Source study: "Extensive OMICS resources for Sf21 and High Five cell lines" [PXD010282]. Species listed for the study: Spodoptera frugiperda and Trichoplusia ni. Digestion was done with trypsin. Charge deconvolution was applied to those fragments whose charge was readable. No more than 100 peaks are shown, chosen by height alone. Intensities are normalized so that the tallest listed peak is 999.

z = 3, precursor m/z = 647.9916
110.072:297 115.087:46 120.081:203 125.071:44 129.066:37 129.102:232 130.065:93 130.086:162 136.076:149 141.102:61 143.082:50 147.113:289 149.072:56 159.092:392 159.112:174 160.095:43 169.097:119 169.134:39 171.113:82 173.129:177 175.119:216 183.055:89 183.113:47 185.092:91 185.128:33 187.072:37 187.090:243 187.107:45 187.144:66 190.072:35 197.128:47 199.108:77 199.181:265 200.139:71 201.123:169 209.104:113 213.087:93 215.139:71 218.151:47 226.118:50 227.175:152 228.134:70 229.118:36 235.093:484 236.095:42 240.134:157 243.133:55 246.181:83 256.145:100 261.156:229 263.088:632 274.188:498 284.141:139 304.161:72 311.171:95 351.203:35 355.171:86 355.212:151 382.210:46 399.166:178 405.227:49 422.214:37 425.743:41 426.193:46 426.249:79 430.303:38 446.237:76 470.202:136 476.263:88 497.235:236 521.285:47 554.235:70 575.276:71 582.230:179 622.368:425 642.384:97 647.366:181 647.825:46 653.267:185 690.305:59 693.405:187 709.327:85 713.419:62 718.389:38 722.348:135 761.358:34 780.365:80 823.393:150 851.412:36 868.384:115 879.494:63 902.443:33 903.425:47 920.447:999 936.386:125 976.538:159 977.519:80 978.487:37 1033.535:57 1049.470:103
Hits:
  DPWAPAAAADPWAPVAHAK	99%
Molecular formula: C91H128N24O24
Precursor mass error: -0.2 ppm
Intensity explained: 32%
Bond coverage: 14 of 18
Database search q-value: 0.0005
Peak identities:
110.072 → imm(H)
129.102 → y1-H2O
130.086 → y1-NH3
147.113 → y1
159.092 → imm(W)
160.095 → imm(W) isotope
185.092 → a2
200.139 → y2-H2O
201.123 → y2-NH3
213.087 → b2
218.151 → y2
240.134 → APA internal
311.171 → APAA internal
355.212 → y3
382.210 → PAAAA internal
399.166 → b3
405.227 → PVAH internal
426.249 → y4
470.202 → b4
476.263 → PVAHA internal
497.235 → PAAAAD internal
622.368 → y6
693.405 → y7
709.327 → b7
780.365 → b8
851.412 → b9
879.494 → y8
976.538 → y9